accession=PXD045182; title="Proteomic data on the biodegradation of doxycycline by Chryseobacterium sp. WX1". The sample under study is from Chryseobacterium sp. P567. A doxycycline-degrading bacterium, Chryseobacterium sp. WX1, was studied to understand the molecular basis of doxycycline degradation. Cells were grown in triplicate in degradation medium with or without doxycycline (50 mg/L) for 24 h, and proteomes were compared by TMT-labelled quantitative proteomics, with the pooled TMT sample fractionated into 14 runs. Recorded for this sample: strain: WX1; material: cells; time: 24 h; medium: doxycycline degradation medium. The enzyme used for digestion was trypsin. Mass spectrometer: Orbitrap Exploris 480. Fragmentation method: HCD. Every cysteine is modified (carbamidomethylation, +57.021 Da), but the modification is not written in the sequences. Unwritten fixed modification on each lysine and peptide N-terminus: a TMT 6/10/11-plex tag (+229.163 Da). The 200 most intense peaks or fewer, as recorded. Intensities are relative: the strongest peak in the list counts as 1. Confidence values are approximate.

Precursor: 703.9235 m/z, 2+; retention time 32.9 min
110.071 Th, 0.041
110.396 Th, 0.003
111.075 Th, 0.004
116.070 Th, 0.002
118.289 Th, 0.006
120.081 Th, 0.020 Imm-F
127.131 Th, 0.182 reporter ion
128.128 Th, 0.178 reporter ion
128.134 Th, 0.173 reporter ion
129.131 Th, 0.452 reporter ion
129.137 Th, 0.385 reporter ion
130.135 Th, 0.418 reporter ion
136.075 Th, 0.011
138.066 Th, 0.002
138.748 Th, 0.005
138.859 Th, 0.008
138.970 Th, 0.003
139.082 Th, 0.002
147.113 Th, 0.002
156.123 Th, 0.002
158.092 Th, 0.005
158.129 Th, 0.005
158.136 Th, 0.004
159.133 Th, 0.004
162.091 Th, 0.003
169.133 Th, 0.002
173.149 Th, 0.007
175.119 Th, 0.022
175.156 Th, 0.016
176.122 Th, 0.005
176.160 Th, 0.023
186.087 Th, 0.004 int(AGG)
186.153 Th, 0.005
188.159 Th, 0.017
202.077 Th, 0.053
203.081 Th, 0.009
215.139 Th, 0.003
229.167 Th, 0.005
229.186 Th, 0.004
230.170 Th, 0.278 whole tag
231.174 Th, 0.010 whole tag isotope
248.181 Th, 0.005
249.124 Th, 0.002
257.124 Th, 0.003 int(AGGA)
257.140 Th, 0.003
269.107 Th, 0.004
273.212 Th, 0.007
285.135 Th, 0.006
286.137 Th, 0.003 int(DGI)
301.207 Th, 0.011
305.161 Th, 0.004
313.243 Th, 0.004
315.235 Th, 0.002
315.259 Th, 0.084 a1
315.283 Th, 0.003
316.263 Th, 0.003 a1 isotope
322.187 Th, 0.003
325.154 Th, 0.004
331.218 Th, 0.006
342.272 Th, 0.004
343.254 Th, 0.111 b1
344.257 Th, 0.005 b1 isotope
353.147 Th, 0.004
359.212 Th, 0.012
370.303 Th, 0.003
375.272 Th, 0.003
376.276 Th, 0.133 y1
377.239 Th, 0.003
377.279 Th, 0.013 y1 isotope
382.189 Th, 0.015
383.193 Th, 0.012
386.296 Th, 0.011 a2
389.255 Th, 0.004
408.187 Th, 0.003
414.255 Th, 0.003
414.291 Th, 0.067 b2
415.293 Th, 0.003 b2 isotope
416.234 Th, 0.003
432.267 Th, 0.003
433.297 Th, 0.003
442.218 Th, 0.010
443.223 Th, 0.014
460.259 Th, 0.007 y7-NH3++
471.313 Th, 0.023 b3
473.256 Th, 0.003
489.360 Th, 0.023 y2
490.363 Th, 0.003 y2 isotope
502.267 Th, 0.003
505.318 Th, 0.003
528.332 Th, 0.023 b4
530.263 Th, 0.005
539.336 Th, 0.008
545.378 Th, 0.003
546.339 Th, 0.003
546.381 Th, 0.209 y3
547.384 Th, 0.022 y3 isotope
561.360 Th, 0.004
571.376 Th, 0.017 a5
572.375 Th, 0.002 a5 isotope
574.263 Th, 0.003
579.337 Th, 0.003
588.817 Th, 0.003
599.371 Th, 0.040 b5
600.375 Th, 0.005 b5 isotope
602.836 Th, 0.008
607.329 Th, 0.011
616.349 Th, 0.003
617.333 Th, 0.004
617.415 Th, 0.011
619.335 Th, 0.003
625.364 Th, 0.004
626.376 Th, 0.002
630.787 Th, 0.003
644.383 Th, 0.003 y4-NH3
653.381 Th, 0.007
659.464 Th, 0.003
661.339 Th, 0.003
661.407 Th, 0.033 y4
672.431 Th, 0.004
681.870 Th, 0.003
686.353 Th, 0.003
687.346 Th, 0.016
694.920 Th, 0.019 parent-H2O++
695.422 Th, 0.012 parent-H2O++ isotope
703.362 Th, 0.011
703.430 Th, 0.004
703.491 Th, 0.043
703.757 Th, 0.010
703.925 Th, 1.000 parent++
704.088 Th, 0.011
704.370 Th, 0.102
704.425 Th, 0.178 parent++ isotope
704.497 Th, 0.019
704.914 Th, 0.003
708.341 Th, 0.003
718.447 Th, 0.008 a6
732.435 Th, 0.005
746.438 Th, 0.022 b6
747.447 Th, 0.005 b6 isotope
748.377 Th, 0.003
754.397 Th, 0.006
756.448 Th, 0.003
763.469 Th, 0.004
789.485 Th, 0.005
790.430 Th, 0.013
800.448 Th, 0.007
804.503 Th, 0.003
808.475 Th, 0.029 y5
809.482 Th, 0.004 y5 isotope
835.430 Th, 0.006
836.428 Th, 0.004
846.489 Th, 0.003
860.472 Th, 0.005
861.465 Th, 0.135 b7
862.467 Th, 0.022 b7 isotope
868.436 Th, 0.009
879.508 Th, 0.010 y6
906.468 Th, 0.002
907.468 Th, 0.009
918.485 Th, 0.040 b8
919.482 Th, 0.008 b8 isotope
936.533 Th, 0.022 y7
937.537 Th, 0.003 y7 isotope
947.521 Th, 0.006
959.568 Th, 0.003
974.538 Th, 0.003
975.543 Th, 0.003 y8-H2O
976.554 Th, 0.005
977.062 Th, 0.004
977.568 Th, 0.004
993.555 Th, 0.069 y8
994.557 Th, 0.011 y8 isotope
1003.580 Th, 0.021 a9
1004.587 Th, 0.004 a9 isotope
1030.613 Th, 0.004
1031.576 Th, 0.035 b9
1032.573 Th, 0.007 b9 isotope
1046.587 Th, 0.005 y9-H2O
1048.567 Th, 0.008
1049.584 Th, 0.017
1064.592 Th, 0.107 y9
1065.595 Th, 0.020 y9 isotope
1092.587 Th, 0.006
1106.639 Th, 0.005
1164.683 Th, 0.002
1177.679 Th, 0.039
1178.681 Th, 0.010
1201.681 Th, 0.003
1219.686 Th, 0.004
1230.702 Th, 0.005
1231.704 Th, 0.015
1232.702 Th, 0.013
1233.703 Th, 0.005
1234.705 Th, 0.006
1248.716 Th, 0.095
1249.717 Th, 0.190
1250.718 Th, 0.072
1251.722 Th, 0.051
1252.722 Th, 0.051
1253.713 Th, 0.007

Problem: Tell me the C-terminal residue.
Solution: Lysine, symbol K.

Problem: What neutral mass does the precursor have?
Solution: The m/z less the proton mass (1.00728), all multiplied by 2, is 1405.832 Da.

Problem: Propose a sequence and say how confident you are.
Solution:
1) IAGGAFDGIK (almost certain)

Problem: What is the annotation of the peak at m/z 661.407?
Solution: It is y4 at m/z 661.407: the last 4 residues (DGIK), charge 1+.

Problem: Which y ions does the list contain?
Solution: y1, y2, y3, y4, y5, y6, y7, y8 and y9.

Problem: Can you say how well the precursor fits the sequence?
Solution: -0.7 ppm, based on a calculated m/z of 703.9240.

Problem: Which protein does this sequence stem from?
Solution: ATP-dependent Clp protease ATP-binding subunit ClpX (AOB46_17480, A0A0N0ZTW7, Chryseobacterium indologenes), residues 240 to 249 (other genes whose proteins hold it: 3).